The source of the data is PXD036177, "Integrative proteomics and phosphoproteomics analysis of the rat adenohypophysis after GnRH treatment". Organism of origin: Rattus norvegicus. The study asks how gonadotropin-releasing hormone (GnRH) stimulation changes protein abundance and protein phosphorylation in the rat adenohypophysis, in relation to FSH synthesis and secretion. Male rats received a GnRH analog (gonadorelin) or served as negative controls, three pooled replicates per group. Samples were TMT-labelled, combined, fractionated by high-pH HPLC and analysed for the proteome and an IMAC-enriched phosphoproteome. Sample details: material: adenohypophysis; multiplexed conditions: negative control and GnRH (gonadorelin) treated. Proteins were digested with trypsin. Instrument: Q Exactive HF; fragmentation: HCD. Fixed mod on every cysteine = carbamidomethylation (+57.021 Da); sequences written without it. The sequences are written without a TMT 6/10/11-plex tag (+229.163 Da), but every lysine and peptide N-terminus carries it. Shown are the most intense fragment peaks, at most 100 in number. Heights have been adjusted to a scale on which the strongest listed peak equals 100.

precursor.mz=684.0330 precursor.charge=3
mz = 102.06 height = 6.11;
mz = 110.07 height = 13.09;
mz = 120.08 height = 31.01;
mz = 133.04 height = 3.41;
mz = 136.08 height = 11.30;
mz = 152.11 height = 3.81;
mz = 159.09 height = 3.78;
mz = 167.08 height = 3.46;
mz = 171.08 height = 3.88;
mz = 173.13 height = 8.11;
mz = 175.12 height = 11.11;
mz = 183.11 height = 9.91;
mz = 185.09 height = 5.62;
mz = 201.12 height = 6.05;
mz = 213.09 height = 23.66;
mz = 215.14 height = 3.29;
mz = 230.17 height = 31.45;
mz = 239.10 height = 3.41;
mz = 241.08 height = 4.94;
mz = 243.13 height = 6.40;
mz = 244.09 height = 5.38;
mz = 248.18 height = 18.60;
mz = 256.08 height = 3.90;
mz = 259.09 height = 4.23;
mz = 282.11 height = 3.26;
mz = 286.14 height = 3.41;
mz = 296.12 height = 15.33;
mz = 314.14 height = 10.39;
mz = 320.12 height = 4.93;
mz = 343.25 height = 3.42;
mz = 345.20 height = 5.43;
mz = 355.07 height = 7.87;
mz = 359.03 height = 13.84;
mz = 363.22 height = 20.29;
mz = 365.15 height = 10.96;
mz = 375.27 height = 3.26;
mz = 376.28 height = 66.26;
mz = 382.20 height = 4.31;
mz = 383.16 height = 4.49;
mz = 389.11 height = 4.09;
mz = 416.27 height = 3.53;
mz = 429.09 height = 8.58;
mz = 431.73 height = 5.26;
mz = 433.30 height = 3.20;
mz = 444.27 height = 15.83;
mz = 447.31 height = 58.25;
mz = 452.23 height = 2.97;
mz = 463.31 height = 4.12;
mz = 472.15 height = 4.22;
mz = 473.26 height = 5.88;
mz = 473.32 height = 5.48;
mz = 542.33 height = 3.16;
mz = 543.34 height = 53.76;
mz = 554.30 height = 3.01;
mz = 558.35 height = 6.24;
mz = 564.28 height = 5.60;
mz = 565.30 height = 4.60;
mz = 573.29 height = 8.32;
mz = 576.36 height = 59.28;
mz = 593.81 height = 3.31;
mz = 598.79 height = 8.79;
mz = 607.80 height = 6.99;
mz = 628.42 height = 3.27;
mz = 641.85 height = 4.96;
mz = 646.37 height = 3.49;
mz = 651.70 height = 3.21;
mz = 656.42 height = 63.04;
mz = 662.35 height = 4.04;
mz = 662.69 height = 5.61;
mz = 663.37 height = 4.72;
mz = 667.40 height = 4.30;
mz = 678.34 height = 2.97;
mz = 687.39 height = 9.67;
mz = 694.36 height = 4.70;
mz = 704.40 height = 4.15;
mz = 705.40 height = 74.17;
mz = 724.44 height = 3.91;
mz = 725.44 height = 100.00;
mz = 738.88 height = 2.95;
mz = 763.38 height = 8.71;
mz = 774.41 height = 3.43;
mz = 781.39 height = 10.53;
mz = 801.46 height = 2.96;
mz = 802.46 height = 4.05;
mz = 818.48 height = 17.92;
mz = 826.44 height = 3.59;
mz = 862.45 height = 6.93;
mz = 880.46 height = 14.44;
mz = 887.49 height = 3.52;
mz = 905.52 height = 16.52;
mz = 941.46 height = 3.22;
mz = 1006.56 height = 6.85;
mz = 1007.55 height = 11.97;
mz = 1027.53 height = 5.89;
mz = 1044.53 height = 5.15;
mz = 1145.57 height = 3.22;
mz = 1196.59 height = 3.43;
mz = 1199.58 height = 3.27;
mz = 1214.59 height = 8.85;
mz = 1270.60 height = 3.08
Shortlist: {"DVVICP(+15.99)DTSLEEAK": "more likely than not"}
Marked peaks:
y(4): 705.40
y(1): 376.28
b(4): 656.42
y(3): 576.36
y(2): 447.31
b(3): 543.34
cleaved tag: 230.17
y(5): 818.48
y(6): 905.52
b(2): 444.27
internal-SL-H2O: 183.11
y(4)-H2O: 687.39
b(9)-H2O: 1214.59
internal-SL-CO: 173.13
y(7): 1006.56
internal-LE: 243.13
y(3)-H2O: 558.35
imm. E: 102.06
internal-SL: 201.12
b(1): 345.20
b(7): 1044.53
internal-EE-H2O: 241.08
internal-EE: 259.09
internal-CP(+15.99)D: 389.11
a(2): 416.27
imm. C(cam): 133.04
internal-LE-CO: 215.14
a(4): 628.42
b(8): 1145.57
y(5)-NH3: 801.46